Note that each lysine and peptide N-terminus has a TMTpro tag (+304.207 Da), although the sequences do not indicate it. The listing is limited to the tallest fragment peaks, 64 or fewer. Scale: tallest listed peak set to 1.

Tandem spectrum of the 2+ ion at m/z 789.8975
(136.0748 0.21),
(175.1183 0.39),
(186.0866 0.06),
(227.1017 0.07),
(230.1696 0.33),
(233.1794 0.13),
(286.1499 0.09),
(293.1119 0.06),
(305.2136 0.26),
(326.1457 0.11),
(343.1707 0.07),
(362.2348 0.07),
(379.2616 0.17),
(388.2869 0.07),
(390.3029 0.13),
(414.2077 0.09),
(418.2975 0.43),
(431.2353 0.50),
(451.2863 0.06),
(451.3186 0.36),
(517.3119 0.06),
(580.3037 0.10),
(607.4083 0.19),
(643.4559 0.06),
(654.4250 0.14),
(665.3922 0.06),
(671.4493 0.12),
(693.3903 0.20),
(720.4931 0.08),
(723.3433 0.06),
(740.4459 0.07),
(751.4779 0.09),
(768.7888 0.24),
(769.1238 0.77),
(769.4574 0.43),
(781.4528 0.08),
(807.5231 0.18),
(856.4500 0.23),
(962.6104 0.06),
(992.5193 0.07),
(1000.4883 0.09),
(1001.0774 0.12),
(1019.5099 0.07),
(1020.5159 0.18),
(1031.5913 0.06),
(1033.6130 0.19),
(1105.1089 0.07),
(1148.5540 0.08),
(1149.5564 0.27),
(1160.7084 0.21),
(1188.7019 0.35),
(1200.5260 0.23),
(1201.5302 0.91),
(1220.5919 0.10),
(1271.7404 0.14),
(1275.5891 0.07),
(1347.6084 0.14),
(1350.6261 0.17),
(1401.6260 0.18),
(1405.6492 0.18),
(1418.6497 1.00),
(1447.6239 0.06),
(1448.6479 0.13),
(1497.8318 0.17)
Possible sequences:
* GW[+31.9898]LYYEAGQR - highly likely
Modified residues: dioxidation on W2; Monoisotopic mass: 1577.7799 Da; Error: +0.3 ppm; Matched intensity: 22%; From protein: Plectin (Plec, Q9QXS1); Species: Mus musculus
Annotation:
y4: 431.2353
y1: 175.1183
intact tag: 305.2136
b4: 856.4500
y9-17: 1200.5260
immonium Y: 136.0748
b3: 693.3903
b2: 580.3037
y4-17: 414.2077
y2-17: 286.1499
b6: 1148.5540
y3-17: 343.1707
b1: 362.2348
b5: 1019.5099
y6: 723.3433
a3: 665.3922

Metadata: Material from Mus musculus was analysed. Sample conditions: strain: C57BL/6J; genotype: wild type; mixed in run: ages 6, 15, 24 and 30 months. Enzyme: trypsin. Which instrument? Orbitrap Fusion Lumos.